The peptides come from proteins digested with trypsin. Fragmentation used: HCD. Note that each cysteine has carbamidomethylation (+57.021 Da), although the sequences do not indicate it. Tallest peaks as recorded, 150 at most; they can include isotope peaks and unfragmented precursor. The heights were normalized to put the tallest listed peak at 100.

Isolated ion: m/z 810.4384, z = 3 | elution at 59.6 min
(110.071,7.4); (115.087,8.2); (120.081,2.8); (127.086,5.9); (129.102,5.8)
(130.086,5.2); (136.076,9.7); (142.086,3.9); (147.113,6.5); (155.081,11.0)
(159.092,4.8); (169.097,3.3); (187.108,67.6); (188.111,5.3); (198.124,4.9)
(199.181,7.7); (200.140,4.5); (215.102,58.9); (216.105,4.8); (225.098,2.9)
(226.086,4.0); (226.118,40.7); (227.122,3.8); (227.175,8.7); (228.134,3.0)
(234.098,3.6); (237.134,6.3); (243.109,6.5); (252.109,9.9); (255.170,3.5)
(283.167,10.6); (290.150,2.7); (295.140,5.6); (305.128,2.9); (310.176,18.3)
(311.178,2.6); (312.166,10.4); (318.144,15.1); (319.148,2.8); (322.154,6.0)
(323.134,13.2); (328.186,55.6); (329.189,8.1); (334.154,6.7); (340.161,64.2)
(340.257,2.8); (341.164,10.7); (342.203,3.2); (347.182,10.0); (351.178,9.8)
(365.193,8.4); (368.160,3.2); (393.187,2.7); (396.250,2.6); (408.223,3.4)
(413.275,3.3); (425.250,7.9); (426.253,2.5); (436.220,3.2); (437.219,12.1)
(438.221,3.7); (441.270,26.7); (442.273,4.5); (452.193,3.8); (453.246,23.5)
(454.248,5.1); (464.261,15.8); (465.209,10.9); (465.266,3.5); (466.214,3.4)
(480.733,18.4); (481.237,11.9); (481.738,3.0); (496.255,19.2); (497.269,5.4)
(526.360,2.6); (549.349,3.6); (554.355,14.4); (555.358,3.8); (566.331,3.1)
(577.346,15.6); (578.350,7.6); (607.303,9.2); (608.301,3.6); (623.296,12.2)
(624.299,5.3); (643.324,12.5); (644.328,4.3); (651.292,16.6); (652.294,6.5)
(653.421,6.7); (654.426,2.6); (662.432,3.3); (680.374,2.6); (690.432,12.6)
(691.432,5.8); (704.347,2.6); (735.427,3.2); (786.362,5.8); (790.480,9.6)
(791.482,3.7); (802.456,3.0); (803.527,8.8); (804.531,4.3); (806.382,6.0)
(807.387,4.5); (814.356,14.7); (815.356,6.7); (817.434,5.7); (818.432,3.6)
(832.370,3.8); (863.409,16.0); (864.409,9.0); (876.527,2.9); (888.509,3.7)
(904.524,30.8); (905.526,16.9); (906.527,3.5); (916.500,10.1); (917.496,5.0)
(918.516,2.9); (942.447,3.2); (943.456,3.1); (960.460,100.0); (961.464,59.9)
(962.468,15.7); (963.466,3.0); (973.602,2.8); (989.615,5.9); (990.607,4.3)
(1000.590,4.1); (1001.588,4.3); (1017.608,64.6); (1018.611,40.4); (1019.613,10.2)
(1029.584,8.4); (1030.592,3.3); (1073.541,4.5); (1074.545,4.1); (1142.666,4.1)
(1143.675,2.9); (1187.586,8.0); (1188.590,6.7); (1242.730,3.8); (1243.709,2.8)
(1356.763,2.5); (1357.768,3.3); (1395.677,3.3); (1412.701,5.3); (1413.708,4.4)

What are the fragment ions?
147.11 [y1 +K]; 310.18 [y2 +Y]; 496.26 [y3 +W]; 643.32 [y4 +F]; 806.38 [y5 +Y]; 863.41 [y6 +G]; 960.46 [y7 +P]; 480.73 [y7++]; 1073.54 [y8 +L]; 1187.59 [y9 +N]; 1412.70 [y11 +PQ]; 215.10 [b2 +DV]; 328.19 [b3 +L]; 441.27 [b4 +L]; 554.36 [b5 +L]; 653.42 [b6 +V]; 790.48 [b7 +H]; 904.52 [b8 +N]; 1017.61 [b9 +L]; 1242.73 [b11 +PQ]; 1356.76 [b12 +N]; 735.43 [b13++ +L]; 129.10 [y1-H2O]; 130.09 [y1-NH3]; 1395.68 [y11-NH3]; 1000.59 [b9-NH3]; 187.11 [a2]; 413.28 [a4]; 526.36 [a5]; 876.53 [a8]; 989.62 [a9]; 127.09 [internal-PG-CO]; 155.08 [internal-PG]; 198.12 [internal-PQ-CO]; 199.18 [internal-LL-CO]; 200.14 [internal-NL-CO]; 226.12 [internal-PQ]; 227.18 [internal-LL]; 228.13 [internal-NL]; 237.13 [internal-VH]; 243.11 [internal-QN]; 252.11 [internal-HN]; 318.14 [internal-PGY]; 334.15 [internal-FW]; 340.16 [internal-PQN]; 340.26 [internal-LLL]; 351.18 [internal-VHN]; 365.19 [internal-HNL]; 368.16 [internal-GYF]; 453.25 [internal-NLPQ]; 464.26 [internal-LVHN]; 465.21 [internal-PGYF]; 651.29 [internal-PGYFW]; 814.36 [internal-PGYFWY]; 110.07 [imm. H]; 120.08 [imm. F]; 136.08 [imm. Y]; 159.09 [imm. W]; 188.11 [a2 isotope]; 216.11 [b2 isotope]; 227.12 [internal-PQ isotope]; 311.18 [y2 isotope]; 319.15 [internal-PGY isotope]; 329.19 [b3 isotope]; 341.16 [internal-PQN isotope]; 442.27 [b4 isotope]; 454.25 [internal-NLPQ isotope]; 465.27 [internal-LVHN isotope]; 466.21 [internal-PGYF isotope]; 481.24 [y7++ isotope]; 481.74 [y7++ 2nd isotope]; 555.36 [b5 isotope]; 644.33 [y4 isotope]; 652.29 [internal-PGYFW isotope]; 654.43 [b6 isotope]; 791.48 [b7 isotope]; 807.39 [y5 isotope]; 815.36 [internal-PGYFWY isotope]; 864.41 [y6 isotope]; 905.53 [b8 isotope]; 906.53 [b8 2nd isotope]; 961.46 [y7 isotope]; 962.47 [y7 2nd isotope]; 963.47 [y7 3rd isotope]; 1001.59 [b9-NH3 isotope]; 1018.61 [b9 isotope]; 1019.61 [b9 2nd isotope]; 1074.55 [y8 isotope]; 1188.59 [y9 isotope]; 1357.77 [b12 isotope]; 1413.71 [y11 isotope]

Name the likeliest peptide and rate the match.
* DVLLLVHNLPQNLPGYFWYK	99%